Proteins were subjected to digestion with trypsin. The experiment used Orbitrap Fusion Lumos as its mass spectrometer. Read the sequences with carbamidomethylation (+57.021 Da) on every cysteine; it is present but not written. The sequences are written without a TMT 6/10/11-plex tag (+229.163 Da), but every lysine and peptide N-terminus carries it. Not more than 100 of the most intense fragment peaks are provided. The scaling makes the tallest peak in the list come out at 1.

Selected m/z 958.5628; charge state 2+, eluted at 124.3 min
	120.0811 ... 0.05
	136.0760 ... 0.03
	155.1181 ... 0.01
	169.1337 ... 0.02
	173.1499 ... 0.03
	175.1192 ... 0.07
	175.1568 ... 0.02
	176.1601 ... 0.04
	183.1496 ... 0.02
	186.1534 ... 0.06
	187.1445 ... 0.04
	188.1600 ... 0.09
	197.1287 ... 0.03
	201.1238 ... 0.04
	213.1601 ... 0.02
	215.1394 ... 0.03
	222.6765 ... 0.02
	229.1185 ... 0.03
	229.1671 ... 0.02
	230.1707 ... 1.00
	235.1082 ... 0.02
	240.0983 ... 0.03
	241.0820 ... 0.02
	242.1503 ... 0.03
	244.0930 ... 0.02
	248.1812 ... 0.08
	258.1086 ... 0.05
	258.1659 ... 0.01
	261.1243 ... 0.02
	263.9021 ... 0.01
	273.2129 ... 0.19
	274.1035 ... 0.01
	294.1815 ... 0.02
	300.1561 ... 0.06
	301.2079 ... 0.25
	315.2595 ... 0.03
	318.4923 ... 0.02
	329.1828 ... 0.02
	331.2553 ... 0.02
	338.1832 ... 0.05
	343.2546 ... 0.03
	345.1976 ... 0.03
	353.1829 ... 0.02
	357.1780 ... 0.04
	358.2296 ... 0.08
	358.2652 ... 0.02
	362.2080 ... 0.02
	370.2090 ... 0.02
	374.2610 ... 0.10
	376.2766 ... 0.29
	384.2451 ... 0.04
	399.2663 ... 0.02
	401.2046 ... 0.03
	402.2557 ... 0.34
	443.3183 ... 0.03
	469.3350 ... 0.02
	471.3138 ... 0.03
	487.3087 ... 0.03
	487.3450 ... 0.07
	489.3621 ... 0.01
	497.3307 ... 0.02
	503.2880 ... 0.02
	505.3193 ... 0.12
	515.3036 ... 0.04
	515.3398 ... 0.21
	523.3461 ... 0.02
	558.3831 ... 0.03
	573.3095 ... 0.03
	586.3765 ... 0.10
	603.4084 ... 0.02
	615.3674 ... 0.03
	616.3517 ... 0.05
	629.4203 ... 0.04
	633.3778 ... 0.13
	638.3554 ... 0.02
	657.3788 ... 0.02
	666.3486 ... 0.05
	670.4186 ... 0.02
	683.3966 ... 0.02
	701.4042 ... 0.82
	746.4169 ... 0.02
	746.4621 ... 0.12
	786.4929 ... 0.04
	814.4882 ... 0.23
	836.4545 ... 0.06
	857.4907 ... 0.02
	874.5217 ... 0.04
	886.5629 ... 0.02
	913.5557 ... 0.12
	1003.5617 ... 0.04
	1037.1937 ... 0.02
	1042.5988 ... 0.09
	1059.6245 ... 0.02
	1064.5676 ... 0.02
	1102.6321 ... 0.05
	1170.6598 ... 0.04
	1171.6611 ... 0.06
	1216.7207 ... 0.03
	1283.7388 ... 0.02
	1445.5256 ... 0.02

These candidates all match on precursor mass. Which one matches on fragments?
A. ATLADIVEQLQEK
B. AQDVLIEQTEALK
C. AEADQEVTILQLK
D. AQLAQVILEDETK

Candidate A.

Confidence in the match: 99%
Peaks accounted for:
int(TL-CO) 187.1445
int(TL-H2O) 197.1287
int(DI-CO) 201.1238
int(IV) 213.1601
int(TL) 215.1394
int(DI) 229.1185
tag ion 230.1707
int(EQ-H2O) 240.0983
int(QL) 242.1503
int(EQ) 258.1086
a1 273.2129
int(LAD) 300.1561
b1 301.2079
int(VEQ) 357.1780
y1-H2O 358.2652
int(QLQ) 370.2090
a2 374.2610
y1 376.2766
b2-H2O 384.2451
int(TLAD) 401.2046
b2 402.2557
y2-H2O 487.3087
a3 487.3450
b3-H2O 497.3307
y2 505.3193
b3 515.3398
a4 558.3831
b4 586.3765
y3-H2O 615.3674
y3-NH3 616.3517
y3 633.3778
b5-H2O 683.3966
b5 701.4042
y4 746.4621
a6 786.4929
b6 814.4882
y5-NH3 857.4907
y5 874.5217
b7 913.5557
y6 1003.5617
b8 1042.5988
y7 1102.6321
b9 1170.6598
b9 isotope 1171.6611
b10 1283.7388